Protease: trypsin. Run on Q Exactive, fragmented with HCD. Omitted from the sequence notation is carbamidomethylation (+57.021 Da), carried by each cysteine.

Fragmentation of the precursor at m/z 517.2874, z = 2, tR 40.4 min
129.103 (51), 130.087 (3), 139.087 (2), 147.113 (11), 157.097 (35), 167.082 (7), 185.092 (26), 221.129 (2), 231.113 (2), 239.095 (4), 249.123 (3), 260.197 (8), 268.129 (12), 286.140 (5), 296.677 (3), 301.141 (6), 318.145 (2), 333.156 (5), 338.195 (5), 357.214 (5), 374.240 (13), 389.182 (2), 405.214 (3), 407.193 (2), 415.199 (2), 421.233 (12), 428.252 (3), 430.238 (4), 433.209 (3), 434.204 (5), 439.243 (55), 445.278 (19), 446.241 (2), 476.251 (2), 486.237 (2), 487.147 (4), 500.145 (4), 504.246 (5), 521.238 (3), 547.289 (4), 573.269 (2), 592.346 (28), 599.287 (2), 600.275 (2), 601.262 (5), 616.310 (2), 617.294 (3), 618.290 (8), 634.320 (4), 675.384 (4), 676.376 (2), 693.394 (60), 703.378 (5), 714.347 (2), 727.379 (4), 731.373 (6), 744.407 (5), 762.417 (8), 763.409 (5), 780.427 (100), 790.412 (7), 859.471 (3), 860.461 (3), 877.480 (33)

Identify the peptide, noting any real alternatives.
GVPSTFANLK, 99%

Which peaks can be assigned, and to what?
y7 780.427; y6 693.394; y8^2 439.243; a2 129.103; b2 157.097; y8 877.480; y5 592.346; int. PS 185.092; y4 445.278; y3 374.240; int. PST-18 268.129; y1 147.113; y7-18 762.417; int. PSTFAN 618.290; y2 260.197; int. PS-18 167.082; int. FAN 333.156; int. PST 286.140; y6-18^2 338.195; y3-17 357.214; int. PSTFA 504.246; int. TFAN 434.204; y8-18^2 430.238; y6-18 675.384; int. PSTF 433.209; y1-17 130.087; y8-18 859.471; int. TF 249.123; y5^2 296.677; y4-17 428.252; y8-17 860.461; int. STFA 407.193; int. FANL 446.241; int. TF-28 221.129; b2-18 139.087; int. TF-18 231.113

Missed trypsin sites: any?
None were missed.